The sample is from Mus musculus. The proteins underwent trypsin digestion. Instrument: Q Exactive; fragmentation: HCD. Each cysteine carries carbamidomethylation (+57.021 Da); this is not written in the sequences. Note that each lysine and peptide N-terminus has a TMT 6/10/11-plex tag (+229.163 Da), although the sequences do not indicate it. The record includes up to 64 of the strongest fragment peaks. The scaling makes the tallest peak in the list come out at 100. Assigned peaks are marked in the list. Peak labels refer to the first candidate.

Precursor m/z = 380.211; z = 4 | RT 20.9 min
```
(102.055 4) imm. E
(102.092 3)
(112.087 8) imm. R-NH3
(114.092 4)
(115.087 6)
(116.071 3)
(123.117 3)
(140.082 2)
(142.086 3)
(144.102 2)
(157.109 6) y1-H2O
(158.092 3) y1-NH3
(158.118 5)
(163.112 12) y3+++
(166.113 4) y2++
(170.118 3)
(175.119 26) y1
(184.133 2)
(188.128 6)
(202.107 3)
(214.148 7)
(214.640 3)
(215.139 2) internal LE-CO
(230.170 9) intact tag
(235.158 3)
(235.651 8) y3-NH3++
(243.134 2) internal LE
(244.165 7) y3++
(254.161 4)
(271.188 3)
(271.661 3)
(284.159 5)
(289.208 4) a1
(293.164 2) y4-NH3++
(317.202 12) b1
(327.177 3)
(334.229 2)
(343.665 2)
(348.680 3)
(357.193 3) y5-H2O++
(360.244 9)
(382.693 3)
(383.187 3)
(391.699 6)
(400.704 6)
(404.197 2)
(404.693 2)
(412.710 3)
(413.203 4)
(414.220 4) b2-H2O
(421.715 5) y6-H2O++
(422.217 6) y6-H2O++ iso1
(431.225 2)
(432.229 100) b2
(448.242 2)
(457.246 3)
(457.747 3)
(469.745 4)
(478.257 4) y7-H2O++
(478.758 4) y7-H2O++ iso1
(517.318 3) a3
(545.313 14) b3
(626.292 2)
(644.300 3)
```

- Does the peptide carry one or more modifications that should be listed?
  No, none to report.

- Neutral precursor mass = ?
  1516.815 Da, where the mass equals 4 times (m/z − 1.00728).

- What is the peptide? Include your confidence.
  SDLLEEDRRR [90%]

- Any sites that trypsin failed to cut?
  The peptide has 2, after R8 and R9.

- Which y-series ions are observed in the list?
  y1, y2 and y3.

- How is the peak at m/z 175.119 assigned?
  m/z 175.119 is due to y1, that is, the last residue (R), charge 1+.

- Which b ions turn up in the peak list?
  b1, b2 and b3.